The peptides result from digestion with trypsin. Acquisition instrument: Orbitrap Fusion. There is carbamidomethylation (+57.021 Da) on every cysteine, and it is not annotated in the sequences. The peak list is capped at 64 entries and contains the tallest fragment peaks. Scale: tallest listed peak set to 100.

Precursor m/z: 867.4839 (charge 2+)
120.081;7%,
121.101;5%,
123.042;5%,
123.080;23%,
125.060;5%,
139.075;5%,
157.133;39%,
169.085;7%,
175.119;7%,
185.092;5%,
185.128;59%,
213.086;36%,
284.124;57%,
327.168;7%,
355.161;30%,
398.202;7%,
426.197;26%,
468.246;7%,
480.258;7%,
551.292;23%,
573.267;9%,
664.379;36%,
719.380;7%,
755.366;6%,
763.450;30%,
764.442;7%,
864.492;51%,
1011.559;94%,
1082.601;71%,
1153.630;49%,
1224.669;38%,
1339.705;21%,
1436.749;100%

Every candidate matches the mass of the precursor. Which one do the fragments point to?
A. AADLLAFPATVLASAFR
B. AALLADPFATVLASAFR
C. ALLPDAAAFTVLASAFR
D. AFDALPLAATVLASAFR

ALLPDAAAFTVLASAFR, option C. Compare the matched b and y ions: 6 for A, 7 for B, 13 for C and 6 for D.

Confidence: very high
Peak annotations: 175.119 is y1 | 480.258 is y4 | 551.292 is y5 | 664.379 is y6 | 763.450 is y7 | 864.492 is y8 | 1011.559 is y9 | 1082.601 is y10 | 1153.630 is y11 | 1224.669 is y12 | 1339.705 is y13 | 1436.749 is y14 | 185.128 is b2 | 157.133 is a2 | 185.092 is internal-PD-CO | 213.086 is internal-PD | 284.124 is internal-PDA | 355.161 is internal-PDAA | 426.197 is internal-PDAAA | 573.267 is internal-PDAAAF | 120.081 is imm. F